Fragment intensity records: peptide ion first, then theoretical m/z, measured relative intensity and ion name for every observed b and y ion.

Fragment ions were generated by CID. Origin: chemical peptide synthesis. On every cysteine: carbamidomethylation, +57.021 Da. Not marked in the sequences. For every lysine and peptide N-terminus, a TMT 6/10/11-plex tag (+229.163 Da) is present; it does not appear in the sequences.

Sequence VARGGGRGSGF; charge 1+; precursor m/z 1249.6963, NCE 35
400.2757 4 "b2"
523.2623 4 "y5"
556.3768 19 "b3"
580.2838 1 "y6"
613.3983 1 "b4"
637.3052 13 "y7"
670.4198 13 "b5"
694.3267 76 "y8"
727.4412 22 "b6"
850.4278 5 "y9"
883.5424 49 "b7"
921.4650 8 "y10"
940.5638 9 "b8"
1027.5958 5 "b9"
1084.6173 100 "b10"

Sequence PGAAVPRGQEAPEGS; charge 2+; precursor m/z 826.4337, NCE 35
384.2444 10 "b2"
389.1667 21 "y4"
439.7741 3 "b7^2"
455.2816 17 "b3"
460.2038 5 "y5"
468.2849 2 "b8^2"
526.3187 30 "b4"
532.3141 11 "b9^2"
596.8354 71 "b10^2"
625.3871 41 "b5"
632.3540 40 "b11^2"
680.8804 10 "b12^2"
717.3050 1 "y7"
722.4398 5 "b6"
745.4017 100 "b13^2"
773.9124 33 "b14^2"
774.3264 25 "y8"
878.5410 8 "b7"
930.4276 2 "y9"
935.5624 3 "b8"
1027.4803 50 "y10"
1126.5487 16 "y11"
1192.6636 11 "b10"
1197.5858 20 "y12"
1263.7007 19 "b11"
1268.6229 6 "y13"
1325.6444 7 "y14"

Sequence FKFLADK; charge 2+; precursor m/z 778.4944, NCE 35
376.2757 80 "y1"
377.2386 22 "b1"
491.3027 8 "y2"
497.8281 2 "b4^2"
533.3467 2 "b5^2"
562.3398 11 "y3"
590.3787 34 "y6^2"
675.4238 9 "y4"
734.4965 17 "b2"
822.4922 12 "y5"
881.5649 9 "b3"
994.6490 13 "b4"
1065.6862 10 "b5"
1179.7501 7 "y6"
1180.7130 100 "b6"

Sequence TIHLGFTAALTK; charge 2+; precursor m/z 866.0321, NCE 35
331.2179 12 "b1"
376.2757 14 "y1"
444.3019 19 "b2"
477.3234 15 "y2"
535.8134 1 "b8^2"
571.3320 4 "b9^2"
581.3608 37 "b3"
590.4075 13 "y3"
627.8740 1 "b10^2"
644.3848 7 "y10^2"
661.4446 15 "y4"
678.3979 2 "b11^2"
694.4449 34 "b4"
700.9268 9 "y11^2"
732.4817 15 "y5"
751.4664 13 "b5"
833.5294 100 "y6"
898.5348 10 "b6"
980.5978 12 "y7"
999.5825 4 "b7"
1037.6193 68 "y8"
1070.6196 6 "b8"
1141.6567 12 "b9"
1150.7034 29 "y9"
1254.7407 10 "b10"
1287.7622 28 "y10"
1355.7885 4 "b11"
1400.8463 7 "y11"

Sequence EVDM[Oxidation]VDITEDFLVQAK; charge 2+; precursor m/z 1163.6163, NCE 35
359.2128 7 "b1"
376.2757 15 "y1"
447.3128 15 "y2"
458.2812 9 "b2"
573.3082 77 "b3"
575.3714 31 "y3"
674.4398 21 "y4"
720.3436 12 "b4"
787.5239 13 "y5"
819.4120 13 "b5"
934.4389 100 "b6"
934.9793 43 "y14^2"
984.5135 5 "y15^2"
1047.5229 26 "b7"
1049.6193 26 "y7"
1148.5707 6 "b8"
1178.6619 14 "y8"
1277.6133 9 "b9"
1279.7096 38 "y9"
1392.6401 88 "b10"
1507.8206 29 "y11"
1539.7086 7 "b11"
1606.8889 7 "y12"
1652.7927 11 "b12"
1751.8611 16 "b13"
1753.9243 27 "y13"
1868.9513 4 "y14"
1879.9197 5 "b14"
1950.9568 6 "b15"
1968.0197 3 "y15"

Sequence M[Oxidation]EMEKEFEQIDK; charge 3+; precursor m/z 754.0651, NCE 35
376.2757 68 "y1"
377.2056 8 "b1"
491.3027 28 "y2"
506.2482 7 "b2"
562.2982 7 "b5^2"
569.3031 2 "y7^2"
604.3867 20 "y3"
626.8195 15 "b6^2"
637.2887 2 "b3"
700.3537 2 "b7^2"
747.9321 18 "y8^2"
764.8750 22 "b8^2"
766.3313 9 "b4"
812.4534 4 "y9^2"
828.9043 29 "b9^2"
861.4879 12 "y5"
877.9736 33 "y10^2"
885.4464 20 "b10^2"
942.9598 100 "b11^2"
1008.5563 17 "y6"
1123.5892 1 "b5"
1137.5989 4 "y7"
1252.6317 2 "b6"

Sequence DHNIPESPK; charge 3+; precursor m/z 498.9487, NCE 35
237.1679 1 "y2^2"
298.6531 14 "b3^2"
355.1952 27 "b4^2"
376.2757 2 "y1"
393.7316 100 "y5^2"
403.7216 1 "b5^2"
450.2736 2 "y6^2"
468.2429 6 "b6^2"
473.3285 14 "y2"
482.2561 4 "b2"
511.7589 3 "b7^2"
560.3605 12 "y3"
596.2990 3 "b3"
689.4031 3 "y4"
709.3831 67 "b4"
786.4559 20 "y5"

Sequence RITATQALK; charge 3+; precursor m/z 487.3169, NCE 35
188.6415 4 "y1^2"
193.6393 3 "b1^2"
245.1835 4 "y2^2"
280.7021 4 "y3^2"
300.7052 4 "b3^2"
336.2237 12 "b4^2"
344.7314 4 "y4^2"
376.2757 100 "y1"
386.2713 19 "b1"
395.2552 18 "y5^2"
430.7738 29 "y6^2"
450.7769 90 "b6^2"
481.2976 93 "y7^2"
489.3598 3 "y2"
499.3554 4 "b2"
537.8397 4 "y8^2"
542.8375 21 "b8^2"
560.3969 49 "y3"
600.4031 7 "b3"
671.4402 12 "b4"
688.4555 10 "y4"
772.4879 7 "b5"
789.5032 3 "y5"
860.5403 1 "y6"
900.5464 4 "b6"
971.5836 4 "b7"
1084.6676 3 "b8"

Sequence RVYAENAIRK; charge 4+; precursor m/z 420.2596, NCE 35
188.6415 3 "y1^2"
193.6393 8 "b1^2"
243.1735 3 "b2^2"
266.6920 4 "y2^2"
320.5327 1 "y6^3"
323.2341 9 "y3^2"
324.7052 8 "b3^2"
344.2117 7 "y7^3"
358.7527 12 "y4^2"
360.2237 8 "b4^2"
376.2757 41 "y1"
386.2713 9 "b1"
398.5662 27 "y8^3"
424.7450 8 "b5^2"
431.5890 1 "y9^3"
434.9208 22 "b9^3"
480.2954 38 "y6^2"
481.7665 36 "b6^2"
485.3397 3 "b2"
515.8140 73 "y7^2"
517.2850 100 "b7^2"
532.3768 4 "y2"
573.8271 12 "b8^2"
597.3456 22 "y8^2"
646.8798 9 "y9^2"
648.4031 4 "b3"

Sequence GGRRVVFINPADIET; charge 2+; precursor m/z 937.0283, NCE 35
557.8560 1 "b8^2"
614.8774 3 "b9^2"
663.4038 1 "b10^2"
698.9224 5 "b11^2"
756.4359 100 "b12^2"
765.4254 1 "y13^2"
812.9779 2 "b13^2"
854.5522 2 "b6"
872.4360 2 "y8"
877.4991 11 "b14^2"
1228.7476 1 "b9"